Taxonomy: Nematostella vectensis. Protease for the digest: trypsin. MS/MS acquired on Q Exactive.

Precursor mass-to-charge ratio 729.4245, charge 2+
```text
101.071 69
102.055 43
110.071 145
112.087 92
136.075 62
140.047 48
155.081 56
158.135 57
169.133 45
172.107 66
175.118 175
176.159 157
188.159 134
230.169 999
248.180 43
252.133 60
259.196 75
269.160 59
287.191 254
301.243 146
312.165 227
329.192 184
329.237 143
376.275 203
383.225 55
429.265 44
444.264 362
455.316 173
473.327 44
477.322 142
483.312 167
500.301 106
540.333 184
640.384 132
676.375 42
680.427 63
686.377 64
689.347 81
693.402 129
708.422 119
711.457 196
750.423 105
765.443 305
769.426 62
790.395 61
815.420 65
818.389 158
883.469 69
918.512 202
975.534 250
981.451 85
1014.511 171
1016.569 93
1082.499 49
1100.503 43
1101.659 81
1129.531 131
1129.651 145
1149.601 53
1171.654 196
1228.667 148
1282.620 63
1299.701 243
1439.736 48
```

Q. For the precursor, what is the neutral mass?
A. 1456.834 Da, obtained as 2 × (m/z − 1.00728).

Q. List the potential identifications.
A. [TMT6plex]-GPVGPAGPPGLPGR
ID confidence: almost certain, 99%

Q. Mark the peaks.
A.
ion	m/z
y1	175.118
y3	329.192
y7	693.402
y8	750.423
y10	918.512
y11	975.534
y13	1171.654
b1	287.191
b3	483.312
b4	540.333
b6	708.422
b7	765.443
b10	1016.569
b11	1129.651
y3-NH3	312.165
y7-NH3	676.375
a1	259.196
a3	455.316
a6	680.427
a11	1101.659
int. GPP	252.133
imm. R-NH3	112.087
tag ion	230.169